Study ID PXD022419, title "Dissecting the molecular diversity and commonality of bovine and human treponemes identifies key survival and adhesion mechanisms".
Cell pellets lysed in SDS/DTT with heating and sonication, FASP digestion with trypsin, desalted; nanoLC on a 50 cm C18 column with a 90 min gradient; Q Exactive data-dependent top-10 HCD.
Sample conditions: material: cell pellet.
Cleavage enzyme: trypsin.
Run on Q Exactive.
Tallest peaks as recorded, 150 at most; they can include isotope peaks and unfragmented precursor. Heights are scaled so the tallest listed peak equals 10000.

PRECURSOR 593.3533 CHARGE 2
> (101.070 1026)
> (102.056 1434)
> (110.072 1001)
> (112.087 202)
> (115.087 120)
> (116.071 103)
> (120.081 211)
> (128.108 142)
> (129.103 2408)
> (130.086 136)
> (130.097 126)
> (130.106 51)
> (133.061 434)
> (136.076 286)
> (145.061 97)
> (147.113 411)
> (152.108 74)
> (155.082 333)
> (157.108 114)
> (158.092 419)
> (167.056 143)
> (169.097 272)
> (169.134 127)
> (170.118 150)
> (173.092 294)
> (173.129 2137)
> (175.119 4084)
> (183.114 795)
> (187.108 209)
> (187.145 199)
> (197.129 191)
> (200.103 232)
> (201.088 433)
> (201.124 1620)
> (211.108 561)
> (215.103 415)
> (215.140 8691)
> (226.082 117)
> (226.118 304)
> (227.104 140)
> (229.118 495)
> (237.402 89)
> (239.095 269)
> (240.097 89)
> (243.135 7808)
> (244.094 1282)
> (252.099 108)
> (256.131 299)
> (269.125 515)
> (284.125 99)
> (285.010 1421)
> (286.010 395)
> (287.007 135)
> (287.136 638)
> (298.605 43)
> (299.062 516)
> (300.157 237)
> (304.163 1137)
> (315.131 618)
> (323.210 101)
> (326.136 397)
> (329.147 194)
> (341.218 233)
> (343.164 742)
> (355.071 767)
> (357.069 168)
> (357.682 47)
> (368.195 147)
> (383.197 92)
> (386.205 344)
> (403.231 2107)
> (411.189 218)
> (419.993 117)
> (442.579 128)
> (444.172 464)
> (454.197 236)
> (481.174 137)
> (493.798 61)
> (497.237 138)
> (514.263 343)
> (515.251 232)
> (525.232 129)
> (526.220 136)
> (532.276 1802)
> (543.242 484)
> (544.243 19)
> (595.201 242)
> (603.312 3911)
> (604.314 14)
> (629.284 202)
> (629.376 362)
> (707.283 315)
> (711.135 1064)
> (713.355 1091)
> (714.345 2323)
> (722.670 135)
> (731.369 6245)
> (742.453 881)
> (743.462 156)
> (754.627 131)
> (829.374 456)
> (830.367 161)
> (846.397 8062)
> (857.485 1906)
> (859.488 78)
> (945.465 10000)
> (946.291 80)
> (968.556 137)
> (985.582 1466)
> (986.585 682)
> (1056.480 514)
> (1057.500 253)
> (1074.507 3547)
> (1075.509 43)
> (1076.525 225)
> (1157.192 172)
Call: TVKDINQLVR
Reliability: highly likely, 90%
Other possibilities: nothing close
Elemental formula: C51H92N16O16
Monoisotopic mass: 1184.6877 Da
Mass error: +3.6 ppm
Share of listed intensity explained: 16%
Bonds covered: 5 of 9
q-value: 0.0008
Protein match: Do family serine endopeptidase (FUT82_02860, A0A0B7GXS8)
Position in protein: 357-366
Neutral mass: 1184.692 Da
Marked peaks:
101.070	imm. Q
112.087	imm. R-NH3
157.108	y1-H2O
158.092	y1-NH3
173.129	a2
175.119	y1
183.114	b2-H2O
201.124	b2
629.376	y5
742.453	y6
743.462	y6 iso1
857.485	y7
968.556	y8-NH3
985.582	y8
986.585	y8 iso1